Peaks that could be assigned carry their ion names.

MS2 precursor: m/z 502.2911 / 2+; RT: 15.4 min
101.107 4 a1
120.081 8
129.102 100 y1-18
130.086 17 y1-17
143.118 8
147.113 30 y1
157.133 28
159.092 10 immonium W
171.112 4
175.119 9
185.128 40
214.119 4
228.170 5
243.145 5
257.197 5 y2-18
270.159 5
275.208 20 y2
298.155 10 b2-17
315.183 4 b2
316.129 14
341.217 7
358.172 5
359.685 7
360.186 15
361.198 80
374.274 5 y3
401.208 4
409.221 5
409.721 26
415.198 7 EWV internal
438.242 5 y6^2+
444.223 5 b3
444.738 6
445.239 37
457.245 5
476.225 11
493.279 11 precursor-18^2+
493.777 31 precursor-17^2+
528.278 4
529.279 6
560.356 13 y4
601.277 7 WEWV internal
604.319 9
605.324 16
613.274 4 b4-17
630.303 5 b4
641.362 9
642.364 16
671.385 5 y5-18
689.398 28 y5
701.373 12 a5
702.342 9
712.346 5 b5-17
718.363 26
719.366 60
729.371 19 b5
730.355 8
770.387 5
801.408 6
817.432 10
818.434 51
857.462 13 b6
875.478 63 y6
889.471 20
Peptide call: KWEWVKK (prob. 99%)
Modified residues: none
Precursor mass error: +2.5 ppm
Bonds covered: 6 of 6
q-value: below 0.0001
From protein: Proline--tRNA ligase (proS, B2UL92)
Location: 358-364
Measured neutral mass: 1002.568 Da
Probable second peptide in the scan: LAVNKDWR, 2+, precursor 501.28. Ions: 175.119 (y1), 185.128 (b2), 361.198 (y2), 476.225 (y3), 604.319 (y4), 641.362 (b6), 718.363 (y5), 817.432 (y6)

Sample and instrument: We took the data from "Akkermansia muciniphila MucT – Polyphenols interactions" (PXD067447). Material from Akkermansia muciniphila ATCC BAA-835 was analysed. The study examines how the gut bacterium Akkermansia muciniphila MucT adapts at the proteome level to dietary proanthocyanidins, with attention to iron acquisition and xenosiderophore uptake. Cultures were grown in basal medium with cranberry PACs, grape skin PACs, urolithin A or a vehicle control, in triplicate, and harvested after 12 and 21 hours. Recorded for this sample: strain: MucT (ATCC BAA-835); material: cells; medium: basal medium; treatment: vehicle control; time: 12 h. The enzyme used for digestion was trypsin. Instrument and fragmentation method: Orbitrap Exploris 480, HCD.